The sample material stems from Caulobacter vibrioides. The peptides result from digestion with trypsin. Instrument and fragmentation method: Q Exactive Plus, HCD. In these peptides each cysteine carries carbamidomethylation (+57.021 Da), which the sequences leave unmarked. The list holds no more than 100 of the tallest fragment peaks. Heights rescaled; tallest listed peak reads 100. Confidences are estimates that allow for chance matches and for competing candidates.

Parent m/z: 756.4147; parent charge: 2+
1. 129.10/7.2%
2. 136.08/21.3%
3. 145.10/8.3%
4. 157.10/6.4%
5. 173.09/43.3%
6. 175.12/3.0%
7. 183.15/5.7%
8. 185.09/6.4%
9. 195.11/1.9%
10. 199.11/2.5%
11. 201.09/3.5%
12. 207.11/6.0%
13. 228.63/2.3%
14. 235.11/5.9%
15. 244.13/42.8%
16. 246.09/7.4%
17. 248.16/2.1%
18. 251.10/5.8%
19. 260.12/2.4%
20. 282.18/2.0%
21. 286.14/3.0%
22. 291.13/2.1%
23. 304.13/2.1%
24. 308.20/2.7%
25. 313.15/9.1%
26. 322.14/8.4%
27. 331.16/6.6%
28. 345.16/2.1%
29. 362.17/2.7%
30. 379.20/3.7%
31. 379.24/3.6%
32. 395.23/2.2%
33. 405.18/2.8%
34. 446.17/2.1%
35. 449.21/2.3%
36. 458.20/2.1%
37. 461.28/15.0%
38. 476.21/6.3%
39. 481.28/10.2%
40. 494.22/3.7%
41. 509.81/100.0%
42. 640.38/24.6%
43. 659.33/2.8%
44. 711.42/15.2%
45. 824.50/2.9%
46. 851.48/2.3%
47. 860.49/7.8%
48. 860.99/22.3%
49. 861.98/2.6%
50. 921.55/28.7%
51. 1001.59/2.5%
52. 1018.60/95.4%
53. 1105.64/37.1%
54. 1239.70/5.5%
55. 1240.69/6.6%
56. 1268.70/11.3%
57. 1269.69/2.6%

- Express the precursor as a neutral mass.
  Mass (neutral) 1510.815 Da, computed as (m/z − 1.00728) × 2.

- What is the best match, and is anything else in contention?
  1. TAAYSPPIAPTGPIR (prob. 99%)

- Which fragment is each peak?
  immonium Y: 136.08
a2: 145.10
internal-SP-CO: 157.10
b2: 173.09
y1: 175.12
internal-SP: 185.09
internal-PP: 195.11
internal-PT: 199.11
internal-AY-CO: 207.11
internal-AY: 235.11
b3: 244.13
internal-YS: 251.10
internal-PIA: 282.18
internal-AYS-H2O: 304.13
internal-PPI: 308.20
internal-AYS: 322.14
internal-PPIA: 379.24
internal-SPPI: 395.23
y9 2+: 461.28
b5-H2O: 476.21
b5: 494.22
y10 2+: 509.81
y6: 640.38
y7: 711.42
y8: 824.50
y9: 921.55
y10-NH3: 1001.59
y10: 1018.60
y11: 1105.64
y12: 1268.70

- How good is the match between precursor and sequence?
  theoretical_mz=756.4145; error=+0.3 ppm.

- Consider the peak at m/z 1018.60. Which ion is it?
  m/z 1018.60 is labelled y10, which refers to the last 10 residues (PPIAPTGPIR), charge 1+.